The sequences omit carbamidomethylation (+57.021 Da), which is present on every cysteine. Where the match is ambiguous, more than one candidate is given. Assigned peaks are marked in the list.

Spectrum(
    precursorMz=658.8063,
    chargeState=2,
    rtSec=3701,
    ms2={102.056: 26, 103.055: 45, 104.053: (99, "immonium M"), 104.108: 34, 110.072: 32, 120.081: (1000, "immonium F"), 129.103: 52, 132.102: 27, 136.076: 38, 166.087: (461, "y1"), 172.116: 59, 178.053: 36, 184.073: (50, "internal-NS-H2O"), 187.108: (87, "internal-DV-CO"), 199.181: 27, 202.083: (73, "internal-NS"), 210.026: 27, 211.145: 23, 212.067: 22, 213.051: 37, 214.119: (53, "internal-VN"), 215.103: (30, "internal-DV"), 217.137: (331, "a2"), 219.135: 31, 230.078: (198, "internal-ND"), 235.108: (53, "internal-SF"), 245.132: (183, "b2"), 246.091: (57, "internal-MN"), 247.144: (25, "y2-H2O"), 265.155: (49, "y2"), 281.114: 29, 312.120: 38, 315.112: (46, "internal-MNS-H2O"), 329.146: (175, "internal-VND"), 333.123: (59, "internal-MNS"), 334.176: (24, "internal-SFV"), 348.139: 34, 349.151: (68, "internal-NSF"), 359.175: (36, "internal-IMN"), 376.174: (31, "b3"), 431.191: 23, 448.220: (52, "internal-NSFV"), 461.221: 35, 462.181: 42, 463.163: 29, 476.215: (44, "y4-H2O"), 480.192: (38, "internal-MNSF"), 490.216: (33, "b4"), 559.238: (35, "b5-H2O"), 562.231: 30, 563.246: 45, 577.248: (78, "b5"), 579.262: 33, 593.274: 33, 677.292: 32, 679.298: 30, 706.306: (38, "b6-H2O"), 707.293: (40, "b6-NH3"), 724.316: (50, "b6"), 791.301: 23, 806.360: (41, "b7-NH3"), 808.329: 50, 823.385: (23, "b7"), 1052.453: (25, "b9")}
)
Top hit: MIMNSFVNDVF (confidence 99%)
Elemental formula: C59H89N13O17S2 | Calculated monoisotopic mass: 1315.5941 Da | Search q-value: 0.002 | Precursor neutral mass: 1315.598 Da | Order not fixed by the main ion series: M1-I2, N8-D9

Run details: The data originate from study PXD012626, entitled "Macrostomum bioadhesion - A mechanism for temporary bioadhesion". Organism of origin: Macrostomum lignano. Sample conditions: strain: DV1; material: tail tissue; extract: deglycosylated. Enzyme used for proteolysis: Lys-N. Measured on Q Exactive (HCD).